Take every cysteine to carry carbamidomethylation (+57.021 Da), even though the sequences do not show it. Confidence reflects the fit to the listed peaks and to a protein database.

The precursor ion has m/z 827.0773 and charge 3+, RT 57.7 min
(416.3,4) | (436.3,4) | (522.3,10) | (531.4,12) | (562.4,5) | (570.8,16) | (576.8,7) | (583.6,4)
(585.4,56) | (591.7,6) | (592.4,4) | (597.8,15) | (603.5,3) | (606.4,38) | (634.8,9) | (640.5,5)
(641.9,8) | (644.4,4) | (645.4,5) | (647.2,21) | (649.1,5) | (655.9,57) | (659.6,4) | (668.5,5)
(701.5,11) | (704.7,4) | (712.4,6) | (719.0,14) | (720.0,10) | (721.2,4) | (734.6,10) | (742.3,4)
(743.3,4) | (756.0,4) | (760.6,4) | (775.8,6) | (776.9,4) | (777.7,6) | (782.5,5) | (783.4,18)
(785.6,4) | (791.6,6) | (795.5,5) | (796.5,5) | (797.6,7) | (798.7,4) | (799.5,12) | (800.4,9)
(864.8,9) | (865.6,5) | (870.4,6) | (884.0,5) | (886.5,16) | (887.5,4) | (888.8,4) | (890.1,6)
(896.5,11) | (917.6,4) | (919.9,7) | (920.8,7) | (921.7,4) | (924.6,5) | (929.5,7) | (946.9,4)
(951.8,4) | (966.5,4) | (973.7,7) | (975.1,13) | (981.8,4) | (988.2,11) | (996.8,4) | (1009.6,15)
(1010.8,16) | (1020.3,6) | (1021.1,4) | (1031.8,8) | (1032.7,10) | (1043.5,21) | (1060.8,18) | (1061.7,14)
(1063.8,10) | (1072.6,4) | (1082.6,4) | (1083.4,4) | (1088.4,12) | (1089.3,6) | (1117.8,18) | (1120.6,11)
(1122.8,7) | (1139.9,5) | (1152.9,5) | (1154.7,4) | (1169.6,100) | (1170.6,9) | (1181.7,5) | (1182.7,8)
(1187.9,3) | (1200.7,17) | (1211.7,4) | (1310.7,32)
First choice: RGNAGD(me)CLANPAVPWGQGIDIQR
How sure: 0.40
Close rivals: R(me)GNAGDCLANPAVPWGQGIDIQR (0.40)
Same sequence; the site is what is uncertain.
Observed mass: 2478.210 Da
Labelled peaks, taking the likeliest candidate: {"416.3": "y3", "522.3": "b10++", "531.4": "y4", "570.8": "b11++", "585.4": "b6 or y10++", "597.8": "b12-NH3++ or b12-H2O++", "606.4": "b12++", "634.8": "y11++", "644.4": "y5", "655.9": "b13++", "701.5": "y6", "719.0": "y13++", "886.5": "y8", "887.5": "y8 isotope", "929.5": "b9", "975.1": "b19++", "1032.7": "b20++", "1043.5": "b10", "1072.6": "y9", "1169.6": "y10", "1170.6": "y10 isotope", "1211.7": "b12", "1310.7": "b13"}

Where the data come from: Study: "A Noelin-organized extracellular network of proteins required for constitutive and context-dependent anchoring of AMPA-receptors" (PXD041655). Organisms in this study: Mus musculus and Rattus norvegicus. The sample: method: Orbitrap Elite, nanoLC-MS/MS, CID top-10, positive; genotype: wild type; treatment: affinity purification with anti-GluA1-4 antibody mix. Protease used: trypsin. These are CID spectra. Fragment masses are of low resolution, good to about 0.5 m/z.